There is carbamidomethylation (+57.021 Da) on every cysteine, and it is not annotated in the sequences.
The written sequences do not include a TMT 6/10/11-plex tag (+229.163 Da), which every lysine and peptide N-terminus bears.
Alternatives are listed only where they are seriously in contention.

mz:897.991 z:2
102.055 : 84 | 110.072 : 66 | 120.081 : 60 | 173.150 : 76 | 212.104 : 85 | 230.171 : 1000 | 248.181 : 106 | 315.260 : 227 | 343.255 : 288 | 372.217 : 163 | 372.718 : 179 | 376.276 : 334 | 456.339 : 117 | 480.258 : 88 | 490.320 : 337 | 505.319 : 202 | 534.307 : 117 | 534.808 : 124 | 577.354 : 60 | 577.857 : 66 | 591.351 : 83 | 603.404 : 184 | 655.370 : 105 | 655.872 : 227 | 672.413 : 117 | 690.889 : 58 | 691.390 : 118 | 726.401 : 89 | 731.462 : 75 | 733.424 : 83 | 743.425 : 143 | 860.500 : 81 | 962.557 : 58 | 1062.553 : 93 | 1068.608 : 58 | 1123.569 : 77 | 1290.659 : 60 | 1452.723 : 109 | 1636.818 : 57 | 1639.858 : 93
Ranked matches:
1. ILTDSTSDLDEK, 99%
Mods: only the fixed ones | Theoretical neutral mass: 1793.9664 Da | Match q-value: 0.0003
Ion assignments: {"y1": 376.28, "y2": 505.32, "y4": 733.42, "y8": 1123.57, "y11": 1452.72, "b1": 343.26, "b2": 456.34, "b4": 672.41, "b6": 860.50, "b8": 1062.55, "b10": 1290.66, "a1": 315.26, "E immonium": 102.06, "cleaved tag": 230.17}

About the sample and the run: Digested with trypsin. The mass spectrometer used was Q Exactive, with HCD as the fragmentation method.